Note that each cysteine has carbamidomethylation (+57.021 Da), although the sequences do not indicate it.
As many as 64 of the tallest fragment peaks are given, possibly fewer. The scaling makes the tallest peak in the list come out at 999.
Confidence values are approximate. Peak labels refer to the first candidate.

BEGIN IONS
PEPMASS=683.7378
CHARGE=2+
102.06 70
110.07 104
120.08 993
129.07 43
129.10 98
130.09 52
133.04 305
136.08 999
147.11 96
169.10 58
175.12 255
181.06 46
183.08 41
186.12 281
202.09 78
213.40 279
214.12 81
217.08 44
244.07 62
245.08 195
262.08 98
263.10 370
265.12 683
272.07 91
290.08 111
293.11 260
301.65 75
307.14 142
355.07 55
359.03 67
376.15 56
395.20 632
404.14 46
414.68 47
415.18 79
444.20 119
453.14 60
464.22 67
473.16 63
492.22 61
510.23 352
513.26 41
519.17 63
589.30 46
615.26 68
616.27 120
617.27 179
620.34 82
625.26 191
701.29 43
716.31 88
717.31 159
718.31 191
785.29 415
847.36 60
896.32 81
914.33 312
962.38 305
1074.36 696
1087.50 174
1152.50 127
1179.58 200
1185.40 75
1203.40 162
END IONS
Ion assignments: y1 at 175.12, y3 at 395.20, y4 at 510.23, y5 at 625.26, y6 at 785.29, y7 at 914.33, y8 at 1074.36, y9 at 1203.40, b2 at 293.11, b3 at 453.14, y4-H2O at 492.22, y7-H2O at 896.32, y9-H2O at 1185.40, a2 at 265.12, EC-CO internal at 262.08, EC-H2O internal at 272.07, EC internal at 290.08, immonium E at 102.06, immonium C(cam) at 133.04, immonium Y at 136.08
Ranking:
#1 YECECDN[Deamidated]GYR (firm, 99%)
Modifications: deamidation on N7
Calculated mass: 1365.4602 Da
Bonds covered: 8 of 9
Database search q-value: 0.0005
Precursor neutral mass: 1365.461 Da
Order taken from the database: G8-Y9

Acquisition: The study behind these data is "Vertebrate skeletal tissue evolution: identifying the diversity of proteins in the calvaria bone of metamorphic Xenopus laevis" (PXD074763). Organism(s): Xenopus laevis. Sample conditions: material: calvaria bone (frontoparietal); time: stage NF60 (metamorphic tadpole). The proteins underwent trypsin digestion. Tandem mass spectra were obtained on Q Exactive HF-X. Peaks come from MaxQuant's processed lists, in which most multiply charged fragments are given as 1+.